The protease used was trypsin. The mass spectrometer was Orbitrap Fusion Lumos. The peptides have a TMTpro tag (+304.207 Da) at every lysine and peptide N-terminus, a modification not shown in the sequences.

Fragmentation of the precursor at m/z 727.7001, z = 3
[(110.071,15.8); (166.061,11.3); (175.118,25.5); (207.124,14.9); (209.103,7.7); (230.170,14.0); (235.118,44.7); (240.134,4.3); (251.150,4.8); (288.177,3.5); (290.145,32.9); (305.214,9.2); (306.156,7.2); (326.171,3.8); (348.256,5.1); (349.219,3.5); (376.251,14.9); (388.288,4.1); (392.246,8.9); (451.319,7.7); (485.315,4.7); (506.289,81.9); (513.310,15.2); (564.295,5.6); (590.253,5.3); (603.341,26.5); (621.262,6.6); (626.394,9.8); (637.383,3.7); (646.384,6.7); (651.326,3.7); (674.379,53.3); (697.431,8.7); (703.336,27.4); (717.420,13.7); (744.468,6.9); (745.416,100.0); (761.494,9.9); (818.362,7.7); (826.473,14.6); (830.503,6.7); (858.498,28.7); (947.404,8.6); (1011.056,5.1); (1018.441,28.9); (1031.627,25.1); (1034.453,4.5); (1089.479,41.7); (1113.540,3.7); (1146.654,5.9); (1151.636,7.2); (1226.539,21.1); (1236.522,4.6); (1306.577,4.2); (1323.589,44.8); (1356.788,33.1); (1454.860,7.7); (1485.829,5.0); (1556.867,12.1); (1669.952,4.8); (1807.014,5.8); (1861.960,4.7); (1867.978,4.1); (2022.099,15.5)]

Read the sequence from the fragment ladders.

The precursor ion at m/z 727.7001 carries charge 3+, so its neutral mass is 2180.078 Da.

y series, read from the C-terminus, starting from water plus a proton (19.018):
y1 175.118: +156.100 = R
y2 290.145: +115.027 = D
y ion 590.253: +300.108 = a gap that fits H + Y, or N + W (order open)
y ion 703.336: +113.083 = L/I
y ion 818.362: +115.026 = D
y ion 947.404: +129.042 = E
y ion 1018.441: +71.037 = A
y ion 1089.479: +71.038 = A
y ion 1226.539: +137.060 = H
y ion 1323.589: +97.050 = P
Going from the last y ion to the whole peptide (MH+): 857.50 = a gap of unknown composition

b-ion series, N-terminus onward, starting at 1.007 (a proton):
b1 392.246: +391.239 = S with the terminal +304.21
b2 506.289: +114.043 = N
b3 603.341: +97.052 = P
b4 674.379: +71.038 = A
b5 745.416: +71.037 = A
b6 858.498: +113.082 = L/I

These steps get as far as SNPAALPHAAEDL[300.108 Da]DR, leaving the gaps open. Read L as L or I.

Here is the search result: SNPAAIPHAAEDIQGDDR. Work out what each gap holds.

300.108: QGD, 300.107 by calculation
Peptide mass: 2180.078 Da (calculated).

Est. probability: 0.99
Matched peaks: {"110.07": "imm. H", "175.12": "y1", "207.12": "internal PH-CO", "209.10": "internal HA", "235.12": "internal PH", "240.13": "internal PAA", "290.15": "y2", "305.21": "cleaved tag", "306.16": "internal PHA", "392.25": "b1", "506.29": "b2", "590.25": "y5", "603.34": "b3", "621.26": "internal PHAAED", "646.38": "a4", "674.38": "b4", "703.34": "y6", "717.42": "a5", "745.42": "b5", "818.36": "y7", "830.50": "a6", "858.50": "b6", "947.40": "y8", "1018.44": "y9", "1089.48": "y10", "1226.54": "y11", "1323.59": "y12"}